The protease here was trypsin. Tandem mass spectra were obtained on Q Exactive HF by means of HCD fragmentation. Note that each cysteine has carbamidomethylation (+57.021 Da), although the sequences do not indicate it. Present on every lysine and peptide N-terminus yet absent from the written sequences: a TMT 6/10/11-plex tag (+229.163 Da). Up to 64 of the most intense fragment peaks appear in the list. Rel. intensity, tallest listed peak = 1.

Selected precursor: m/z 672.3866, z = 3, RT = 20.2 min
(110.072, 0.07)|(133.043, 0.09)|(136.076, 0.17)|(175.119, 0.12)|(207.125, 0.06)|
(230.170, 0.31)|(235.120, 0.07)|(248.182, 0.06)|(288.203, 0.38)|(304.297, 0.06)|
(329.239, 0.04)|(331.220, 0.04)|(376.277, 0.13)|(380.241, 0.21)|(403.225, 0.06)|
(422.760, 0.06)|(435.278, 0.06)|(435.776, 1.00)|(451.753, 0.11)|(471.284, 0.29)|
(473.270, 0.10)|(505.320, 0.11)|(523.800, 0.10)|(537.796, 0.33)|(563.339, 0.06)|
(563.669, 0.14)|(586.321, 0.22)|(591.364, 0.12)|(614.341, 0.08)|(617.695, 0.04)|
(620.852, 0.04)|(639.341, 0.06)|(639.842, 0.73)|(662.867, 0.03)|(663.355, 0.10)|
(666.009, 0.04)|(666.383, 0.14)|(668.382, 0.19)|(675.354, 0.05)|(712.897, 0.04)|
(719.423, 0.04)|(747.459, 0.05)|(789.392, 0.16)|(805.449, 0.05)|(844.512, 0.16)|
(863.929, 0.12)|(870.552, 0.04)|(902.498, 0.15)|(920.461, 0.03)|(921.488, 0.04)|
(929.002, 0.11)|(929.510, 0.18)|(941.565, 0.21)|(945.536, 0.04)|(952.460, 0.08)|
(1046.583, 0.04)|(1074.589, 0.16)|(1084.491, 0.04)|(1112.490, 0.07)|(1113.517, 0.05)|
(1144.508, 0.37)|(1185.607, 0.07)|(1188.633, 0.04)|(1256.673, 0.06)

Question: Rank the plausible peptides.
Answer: GKDGEEPPGVSQK
How sure: 99%

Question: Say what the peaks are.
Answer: 230.17 [intact tag], 376.28 [y(1)+], 380.24 [b(3)++], 422.76 [y(6)++], 471.28 [y(7)++], 473.27 [b(5)++], 537.80 [b(6)++], 586.32 [b(7)++], 591.36 [y(3)+], 663.36 [b(9)++], 666.38 [prec-H2O+++], 712.90 [b(10)++], 747.46 [y(5)+], 844.51 [y(6)+], 941.57 [y(7)+], 945.54 [b(5)+], 1074.59 [b(6)+], 1256.67 [y(10)+]